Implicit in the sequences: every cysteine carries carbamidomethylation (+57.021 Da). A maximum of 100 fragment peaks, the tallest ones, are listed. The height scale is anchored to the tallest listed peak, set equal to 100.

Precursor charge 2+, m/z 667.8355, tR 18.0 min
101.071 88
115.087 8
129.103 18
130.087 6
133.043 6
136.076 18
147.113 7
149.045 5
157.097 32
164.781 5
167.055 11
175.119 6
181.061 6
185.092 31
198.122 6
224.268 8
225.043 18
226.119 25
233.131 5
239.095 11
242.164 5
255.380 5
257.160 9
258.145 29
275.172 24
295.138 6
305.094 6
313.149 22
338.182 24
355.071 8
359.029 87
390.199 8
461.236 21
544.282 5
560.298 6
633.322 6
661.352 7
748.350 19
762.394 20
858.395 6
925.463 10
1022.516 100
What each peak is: 147.113 = y1, 275.172 = y2, 390.199 = y3, 461.236 = y4, 661.352 = y6, 762.394 = y7, 925.463 = y8, 1022.516 = y9, 185.092 = b2, 313.149 = b3, 129.103 = y1-H2O, 130.087 = y1-NH3, 257.160 = y2-H2O, 258.145 = y2-NH3, 295.138 = b3-H2O, 157.097 = a2, 198.122 = internal-PQ-CO, 226.119 = internal-PQ, 633.322 = internal-PYTTVA, 101.071 = immonium Q, 136.076 = immonium Y
Best match: SPQPYTTVADQK
Match probability: 99%
Share of listed intensity explained: 65%

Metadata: Source species: Sordaria macrospora. Recorded for this sample: genotype: wild type; medium: SWG medium. The peptides come from proteins digested with trypsin. Instrument: Q Exactive HF; fragmentation: HCD.